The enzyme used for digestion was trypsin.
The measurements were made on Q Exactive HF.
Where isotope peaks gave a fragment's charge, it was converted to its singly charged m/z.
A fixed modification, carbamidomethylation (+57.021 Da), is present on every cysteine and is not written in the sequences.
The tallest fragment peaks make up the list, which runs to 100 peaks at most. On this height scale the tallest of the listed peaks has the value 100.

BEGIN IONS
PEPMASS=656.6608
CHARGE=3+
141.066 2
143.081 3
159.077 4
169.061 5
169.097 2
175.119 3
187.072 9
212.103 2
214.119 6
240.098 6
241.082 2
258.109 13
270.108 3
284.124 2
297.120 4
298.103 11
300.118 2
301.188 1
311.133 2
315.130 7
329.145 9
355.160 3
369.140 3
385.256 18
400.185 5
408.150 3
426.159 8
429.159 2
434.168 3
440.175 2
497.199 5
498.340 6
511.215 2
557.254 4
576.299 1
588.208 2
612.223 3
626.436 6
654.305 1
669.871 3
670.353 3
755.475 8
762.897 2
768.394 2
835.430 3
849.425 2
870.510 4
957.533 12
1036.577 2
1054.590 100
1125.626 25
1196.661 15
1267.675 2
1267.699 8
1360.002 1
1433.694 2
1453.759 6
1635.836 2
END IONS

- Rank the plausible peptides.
  EGEQADAAAAPSDEKIPIR
Chance of being right: 0.99

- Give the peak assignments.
  175.119: y1, 385.256: y3, 498.340: y4, 626.436: y5, 755.475: y6, 870.510: y7, 957.533: y8, 1054.590: y9, 1125.626: y10, 1196.661: y11, 1267.699: y12, 669.871: y13++, 1453.759: y14, 762.897: y15++, 187.072: b2, 1036.577: y9-H2O, 1635.836: y16-NH3, 169.061: b2-H2O, 298.103: b3-H2O, 426.159: b4-H2O, 497.199: b5-H2O, 612.223: b6-H2O, 159.077: a2, 143.081: int(AA), 169.097: int(AP), 214.119: int(AAA), 240.098: int(EQ-H2O), 258.109: int(EQ), 297.120: int(GEQ-H2O), 300.118: int(PSD), 311.133: int(EQA-H2O), 315.130: int(GEQ), 329.145: int(EQA), 429.159: int(PSDE), 557.254: int(PSDEK)